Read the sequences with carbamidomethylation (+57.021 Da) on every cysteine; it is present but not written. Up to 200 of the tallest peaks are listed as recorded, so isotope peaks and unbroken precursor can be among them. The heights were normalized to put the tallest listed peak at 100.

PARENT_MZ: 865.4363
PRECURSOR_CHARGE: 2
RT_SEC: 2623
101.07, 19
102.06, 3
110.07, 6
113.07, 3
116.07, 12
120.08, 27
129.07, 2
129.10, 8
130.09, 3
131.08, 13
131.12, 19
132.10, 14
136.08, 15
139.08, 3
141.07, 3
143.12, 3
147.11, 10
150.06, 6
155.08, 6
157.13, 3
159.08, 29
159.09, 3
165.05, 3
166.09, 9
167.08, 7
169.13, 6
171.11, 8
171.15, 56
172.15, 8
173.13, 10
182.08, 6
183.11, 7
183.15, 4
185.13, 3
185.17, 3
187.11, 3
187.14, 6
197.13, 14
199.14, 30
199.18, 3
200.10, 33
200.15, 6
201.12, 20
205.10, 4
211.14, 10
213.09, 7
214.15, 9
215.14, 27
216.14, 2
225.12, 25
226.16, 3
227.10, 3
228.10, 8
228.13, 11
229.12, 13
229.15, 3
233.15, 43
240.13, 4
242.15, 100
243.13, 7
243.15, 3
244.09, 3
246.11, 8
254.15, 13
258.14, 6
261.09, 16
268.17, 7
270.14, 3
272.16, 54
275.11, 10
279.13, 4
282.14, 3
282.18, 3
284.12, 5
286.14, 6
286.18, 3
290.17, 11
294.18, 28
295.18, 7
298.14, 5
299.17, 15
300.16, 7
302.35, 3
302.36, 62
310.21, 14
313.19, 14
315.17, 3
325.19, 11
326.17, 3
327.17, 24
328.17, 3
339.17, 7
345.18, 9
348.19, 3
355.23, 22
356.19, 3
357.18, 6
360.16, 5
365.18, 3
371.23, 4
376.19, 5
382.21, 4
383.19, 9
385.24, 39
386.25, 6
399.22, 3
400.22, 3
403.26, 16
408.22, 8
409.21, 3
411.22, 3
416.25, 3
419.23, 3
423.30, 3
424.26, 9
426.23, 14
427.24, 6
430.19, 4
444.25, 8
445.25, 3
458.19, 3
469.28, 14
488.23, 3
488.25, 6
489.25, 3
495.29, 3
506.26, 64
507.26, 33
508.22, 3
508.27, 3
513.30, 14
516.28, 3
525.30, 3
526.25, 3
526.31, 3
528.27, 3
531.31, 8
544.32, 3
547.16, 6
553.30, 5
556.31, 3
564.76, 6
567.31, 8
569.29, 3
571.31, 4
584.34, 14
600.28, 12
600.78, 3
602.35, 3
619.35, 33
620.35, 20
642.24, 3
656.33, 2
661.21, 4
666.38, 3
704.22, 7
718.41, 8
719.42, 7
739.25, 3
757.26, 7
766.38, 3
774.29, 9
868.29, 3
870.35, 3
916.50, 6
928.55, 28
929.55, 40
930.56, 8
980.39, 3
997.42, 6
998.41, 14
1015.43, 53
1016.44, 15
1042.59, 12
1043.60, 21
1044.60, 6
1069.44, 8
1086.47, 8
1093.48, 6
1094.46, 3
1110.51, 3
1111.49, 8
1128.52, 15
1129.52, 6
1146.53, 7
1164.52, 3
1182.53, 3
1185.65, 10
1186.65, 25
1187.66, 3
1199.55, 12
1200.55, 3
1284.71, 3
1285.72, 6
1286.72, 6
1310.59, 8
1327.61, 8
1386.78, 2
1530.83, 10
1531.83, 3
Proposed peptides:
1) IQLNSDNDDIAQLGTL	high, 99%
Calculated mass: 1728.8530 Da | Mass error: +2.9 ppm | Cleavages seen: 11 of 15 | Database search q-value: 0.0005 | Stretches of unproven order: I1-Q2, D6-D9
Peak annotations:
- 101.07: imm. Q
- 132.10: y1
- 214.15: a2
- 215.14: y2-18
- 216.14: y2-18 iso1
- 225.12: b2-17
- 233.15: y2
- 242.15: b2
- 243.15: b2 iso1
- 272.16: y3-18
- 290.17: y3
- 299.17: int QLG
- 300.16: int DIA
- 313.19: int IAQ
- 315.17: int LNS
- 355.23: b3
- 356.19: int QLN
- 385.24: y4-18
- 386.25: y4-18 iso1
- 400.22: int QLGT
- 403.26: y4
- 430.19: int LNSD
- 458.19: int NDDI
- 469.28: b4
- 513.30: y5-18
- 531.31: y5
- 556.31: b5
- 584.34: y6-18
- 602.35: y6
- 997.42: b9-18
- 998.41: b9-17
- 1015.43: b9
- 1016.44: b9 iso1
- 1110.51: b10-18
- 1111.49: b10-17
- 1128.52: b10
- 1129.52: b10 iso1
- 1182.53: b11-17
- 1199.55: b11
- 1200.55: b11 iso1
- 1310.59: b12-17
- 1327.61: b12

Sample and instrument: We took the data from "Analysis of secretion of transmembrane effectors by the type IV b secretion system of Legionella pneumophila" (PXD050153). Taxonomy: Legionella pneumophila. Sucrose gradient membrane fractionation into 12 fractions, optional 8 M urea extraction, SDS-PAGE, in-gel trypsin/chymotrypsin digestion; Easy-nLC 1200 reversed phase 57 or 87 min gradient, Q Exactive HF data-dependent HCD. Peptides were generated by digestion with trypsin. Ion dissociation was performed by HCD.